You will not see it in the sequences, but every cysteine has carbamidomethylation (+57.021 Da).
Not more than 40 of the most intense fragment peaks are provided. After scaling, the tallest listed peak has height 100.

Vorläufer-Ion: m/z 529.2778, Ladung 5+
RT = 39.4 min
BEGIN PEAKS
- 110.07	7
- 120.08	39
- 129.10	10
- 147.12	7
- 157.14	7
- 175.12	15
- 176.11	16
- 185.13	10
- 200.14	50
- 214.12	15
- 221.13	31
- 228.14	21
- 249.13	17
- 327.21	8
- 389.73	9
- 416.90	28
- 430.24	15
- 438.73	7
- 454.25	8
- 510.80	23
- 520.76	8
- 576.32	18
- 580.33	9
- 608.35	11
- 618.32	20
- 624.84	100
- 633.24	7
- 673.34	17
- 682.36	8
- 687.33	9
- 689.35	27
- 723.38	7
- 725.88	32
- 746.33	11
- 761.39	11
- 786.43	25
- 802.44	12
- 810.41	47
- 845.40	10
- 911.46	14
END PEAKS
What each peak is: y1 at 175.12 | y6(2+) at 389.73 | y7(2+) at 454.25 | y8(2+) at 510.80 | y9(2+) at 576.32 | y10(2+) at 624.84 | y10(3+) at 416.90 | y11(2+) at 682.36 | y12(2+) at 725.88 | y13(2+) at 761.39 | b2 at 228.14 | b3 at 327.21 | a2 at 200.14 | int(LA-CO) at 157.14 | int(LA) at 185.13 | Imm-H at 110.07
Peptide matches:
* NIVAHLASNNSASDPMLENRPVHR: very likely, 90%
Theoretical neutral mass: 2641.3143 Da
Precursor mass error: +14.5 ppm
From protein: ATP synthase gamma chain (atpG, A0A1D2LG36)
Position in protein: 51-74
Organism: Brochothrix thermosphacta
Neutral mass: 2641.353 Da
Order taken from the database: N1-I2, A4-S11, N19-H23
Further peaks fit a co-eluting peptide: LKGNMEIIASTPGEK (3+, m/z 529.96): y1 at 147.12 | y4 at 430.24 | y6 at 618.32 | b6 at 673.34 | y7 at 689.35 | b7 at 786.43 | y8 at 802.44

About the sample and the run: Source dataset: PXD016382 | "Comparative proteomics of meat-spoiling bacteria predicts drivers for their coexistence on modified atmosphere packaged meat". Sample details: material: bacterial cells; medium: meat simulation medium; time: exponential growth phase. Digestion enzyme: trypsin. Spectra were acquired by HCD fragmentation; the instrument was Q Exactive HF-X.